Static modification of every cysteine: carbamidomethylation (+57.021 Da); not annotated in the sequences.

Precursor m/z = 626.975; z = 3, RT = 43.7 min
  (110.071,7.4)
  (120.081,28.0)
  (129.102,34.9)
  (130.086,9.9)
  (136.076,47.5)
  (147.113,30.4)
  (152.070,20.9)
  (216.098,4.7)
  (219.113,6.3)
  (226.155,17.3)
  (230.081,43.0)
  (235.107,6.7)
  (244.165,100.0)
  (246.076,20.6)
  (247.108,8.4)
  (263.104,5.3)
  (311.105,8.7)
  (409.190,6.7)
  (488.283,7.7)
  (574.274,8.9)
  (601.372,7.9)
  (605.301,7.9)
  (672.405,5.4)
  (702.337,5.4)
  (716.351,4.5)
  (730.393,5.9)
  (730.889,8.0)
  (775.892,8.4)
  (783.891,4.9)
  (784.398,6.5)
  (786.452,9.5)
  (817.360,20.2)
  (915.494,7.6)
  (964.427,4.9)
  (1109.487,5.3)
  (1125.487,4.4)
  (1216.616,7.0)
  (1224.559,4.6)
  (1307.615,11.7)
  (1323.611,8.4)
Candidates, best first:
#1 MRASQQDFENALNQVK: 99%
Modifications: none
Formula: C78H127N25O27S
Matched intensity: 33%
Bonds covered: 9 of 15
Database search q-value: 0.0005
Source protein: Enoyl-CoA delta isomerase 2 (Eci2, Q9WUR2)
Cleavage: one end was not made by the enzyme
Marked peaks:
  (110.071,7.4) unknown
  (120.081,28.0) immonium F
  (129.102,34.9) y1-H2O
  (130.086,9.9) y1-NH3
  (136.076,47.5) unknown
  (147.113,30.4) y1
  (152.070,20.9) unknown
  (216.098,4.7) unknown
  (219.113,6.3) unknown
  (226.155,17.3) unknown
  (230.081,43.0) unknown
  (235.107,6.7) unknown
  (244.165,100.0) unknown
  (246.076,20.6) unknown
  (247.108,8.4) unknown
  (263.104,5.3) unknown
  (311.105,8.7) unknown
  (409.190,6.7) b7++
  (488.283,7.7) y4
  (574.274,8.9) b5
  (601.372,7.9) y5
  (605.301,7.9) unknown
  (672.405,5.4) y6
  (702.337,5.4) b6
  (716.351,4.5) unknown
  (730.393,5.9) unknown
  (730.889,8.0) unknown
  (775.892,8.4) unknown
  (783.891,4.9) unknown
  (784.398,6.5) unknown
  (786.452,9.5) y7
  (817.360,20.2) b7
  (915.494,7.6) y8
  (964.427,4.9) b8
  (1109.487,5.3) unknown
  (1125.487,4.4) unknown
  (1216.616,7.0) unknown
  (1224.559,4.6) unknown
  (1307.615,11.7) unknown
  (1323.611,8.4) unknown

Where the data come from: Species in the dataset: Homo sapiens and Mus musculus. Conditions of this sample: strain: C57BL/6; material: cerebellum; genotype: wild type; extract: whole tissue lysate (8 M urea); method: Orbitrap Exploris 480. For digestion, trypsin was used. How were the ions fragmented? By HCD.